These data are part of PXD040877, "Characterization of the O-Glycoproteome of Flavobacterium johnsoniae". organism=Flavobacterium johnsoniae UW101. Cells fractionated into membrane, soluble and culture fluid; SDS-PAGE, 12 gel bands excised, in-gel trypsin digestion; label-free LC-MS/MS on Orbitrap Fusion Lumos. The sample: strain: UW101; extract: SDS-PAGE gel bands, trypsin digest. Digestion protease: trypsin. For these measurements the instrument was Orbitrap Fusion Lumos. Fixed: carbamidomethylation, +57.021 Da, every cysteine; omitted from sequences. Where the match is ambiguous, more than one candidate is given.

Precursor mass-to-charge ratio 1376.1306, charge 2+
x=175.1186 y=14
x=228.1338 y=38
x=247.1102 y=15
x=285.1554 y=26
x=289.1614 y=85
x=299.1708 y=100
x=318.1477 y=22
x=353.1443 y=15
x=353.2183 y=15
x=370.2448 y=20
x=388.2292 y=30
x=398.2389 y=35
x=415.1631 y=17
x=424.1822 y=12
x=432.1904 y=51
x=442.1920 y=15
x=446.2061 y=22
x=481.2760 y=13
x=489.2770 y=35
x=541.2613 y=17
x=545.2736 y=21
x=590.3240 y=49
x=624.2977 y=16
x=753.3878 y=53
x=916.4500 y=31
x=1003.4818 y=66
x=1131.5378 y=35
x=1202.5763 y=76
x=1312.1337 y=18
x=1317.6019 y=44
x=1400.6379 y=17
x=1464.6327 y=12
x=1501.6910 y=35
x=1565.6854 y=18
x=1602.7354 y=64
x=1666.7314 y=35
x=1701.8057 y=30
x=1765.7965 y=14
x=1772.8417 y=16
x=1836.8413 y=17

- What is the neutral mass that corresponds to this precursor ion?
  That works out to 2750.247 Da: (m/z − 1.00728) × 2.

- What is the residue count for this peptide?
  A total of 26 residues.

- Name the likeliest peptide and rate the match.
  INAVM[Oxidation]PDGTAVTTM[Oxidation]DAQSYYTTVGGR - 99%

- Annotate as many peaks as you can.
  175.1186 [y1], 289.1614 [y3], 388.2292 [y4], 489.2770 [y5], 590.3240 [y6], 753.3878 [y7], 916.4500 [y8], 1003.4818 [y9], 1131.5378 [y10], 1202.5763 [y11], 1317.6019 [y12], 1464.6327 [y13], 1565.6854 [y14], 1666.7314 [y15], 1765.7965 [y16], 1836.8413 [y17], 228.1338 [b2], 299.1708 [b3], 398.2389 [b4], 545.2736 [b5], 1400.6379 [y13-CH4SO], 1501.6910 [y14-CH4SO], 1602.7354 [y15-CH4SO], 1701.8057 [y16-CH4SO], 1772.8417 [y17-CH4SO], 481.2760 [b5-CH4SO], 370.2448 [a4], 247.1102 [internal VM[Oxidation]], 285.1554 [internal NAV], 318.1477 [internal AVM[Oxidation]], 432.1904 [internal NAVM[Oxidation]], 442.1920 [internal PDGTA], 541.2613 [internal PDGTAV]

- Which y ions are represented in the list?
  y1, y3, y4, y5, y6, y7, y8, y9, y10, y11, y12, y13, y14, y15, y16 and y17.